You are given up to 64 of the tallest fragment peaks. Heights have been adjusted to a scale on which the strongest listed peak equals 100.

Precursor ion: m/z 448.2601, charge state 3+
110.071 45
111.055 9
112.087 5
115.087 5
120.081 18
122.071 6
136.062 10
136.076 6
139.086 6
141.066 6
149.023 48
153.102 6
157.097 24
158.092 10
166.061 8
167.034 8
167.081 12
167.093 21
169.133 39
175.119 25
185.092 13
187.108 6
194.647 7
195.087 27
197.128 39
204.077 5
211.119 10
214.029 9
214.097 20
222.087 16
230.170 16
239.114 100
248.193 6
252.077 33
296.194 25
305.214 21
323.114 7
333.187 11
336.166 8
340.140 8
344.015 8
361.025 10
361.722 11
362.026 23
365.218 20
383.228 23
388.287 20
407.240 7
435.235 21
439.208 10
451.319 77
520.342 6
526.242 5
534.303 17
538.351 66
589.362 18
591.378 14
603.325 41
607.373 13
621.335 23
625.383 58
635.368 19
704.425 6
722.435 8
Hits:
1. THPVVSPSSK(tmtpro) (very strong)
Modifications: a TMTpro tag on K10
Formula: C53[13C]7H100N14[15N]2O18
Theoretical neutral mass: 1341.7577 Da
Precursor error: +0.6 ppm
Cleavages seen: 8 of 9
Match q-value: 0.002
Precursor neutral mass: 1341.758 Da
Order not fixed by the main ion series: T1-H2
Matched peaks: {"110.071": "imm(H)", "111.055": "b2-H2O(2+)", "157.097": "int SP-CO", "167.081": "int SP-H2O", "169.133": "int PV-CO", "185.092": "int SP", "187.108": "int VS", "197.128": "int PV", "211.119": "a2", "239.114": "b2", "296.194": "int PVV", "305.214": "cleaved tag", "336.166": "b3", "361.722": "y4(2+)", "383.228": "int PVVS", "407.240": "a4", "435.235": "b4", "451.319": "y1", "520.342": "y2-H2O", "534.303": "b5", "538.351": "y2", "603.325": "b6-H2O", "607.373": "y3-H2O", "621.335": "b6", "625.383": "y3", "704.425": "y4-H2O", "722.435": "y4"}

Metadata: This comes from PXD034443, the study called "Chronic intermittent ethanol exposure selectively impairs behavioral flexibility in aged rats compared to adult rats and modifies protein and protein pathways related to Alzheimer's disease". Sample organism: Rattus norvegicus. Experimental condition: material: hippocampus; time: young adult (8 weeks old at start); extract: phosphopeptide enrichment; tmt mix: ethanol gavage and water gavage rats; fraction: 3. Enzyme used for proteolysis: trypsin. Acquired on Q Exactive HF.